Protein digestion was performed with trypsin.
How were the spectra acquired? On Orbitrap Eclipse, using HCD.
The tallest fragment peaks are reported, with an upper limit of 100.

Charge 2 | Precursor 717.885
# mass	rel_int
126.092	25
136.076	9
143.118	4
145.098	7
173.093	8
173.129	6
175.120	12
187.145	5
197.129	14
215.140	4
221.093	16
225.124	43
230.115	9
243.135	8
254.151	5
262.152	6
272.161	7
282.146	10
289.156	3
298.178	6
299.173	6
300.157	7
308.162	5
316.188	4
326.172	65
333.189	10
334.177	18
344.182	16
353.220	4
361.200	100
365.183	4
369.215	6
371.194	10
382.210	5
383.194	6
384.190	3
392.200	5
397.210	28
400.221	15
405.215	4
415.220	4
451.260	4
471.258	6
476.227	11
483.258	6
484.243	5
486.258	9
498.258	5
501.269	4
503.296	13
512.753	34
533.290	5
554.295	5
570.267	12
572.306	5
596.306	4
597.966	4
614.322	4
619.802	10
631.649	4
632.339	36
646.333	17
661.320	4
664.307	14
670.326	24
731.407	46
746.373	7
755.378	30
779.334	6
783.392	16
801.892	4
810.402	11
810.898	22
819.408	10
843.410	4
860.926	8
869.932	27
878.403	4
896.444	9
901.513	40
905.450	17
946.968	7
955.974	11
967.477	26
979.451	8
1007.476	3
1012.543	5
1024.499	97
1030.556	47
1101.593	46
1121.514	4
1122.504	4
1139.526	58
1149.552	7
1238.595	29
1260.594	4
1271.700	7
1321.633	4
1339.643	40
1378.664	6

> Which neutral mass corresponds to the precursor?
It is 1433.755 Da, since (m/z − 1.00728) × 2 gives that value.

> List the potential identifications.
YGLAEK(ac)VEK(ac)ASR
Estimated confidence: 0.90

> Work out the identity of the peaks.
y1 at 175.120 | y2 at 262.152 | y3 at 333.189 | y4 at 503.296 | y5 at 632.339 | y6 at 731.407 | y7 at 901.513 | y7^2 at 451.260 | y8 at 1030.556 | y9 at 1101.593 | y11 at 1271.700 | b2 at 221.093 | b3 at 334.177 | b4 at 405.215 | y5-H2O at 614.322 | y8-H2O at 1012.543 | internal AEK(ac) at 371.194 | imm K(ac)-NH3 at 126.092 | imm Y at 136.076 | imm K(ac) at 143.118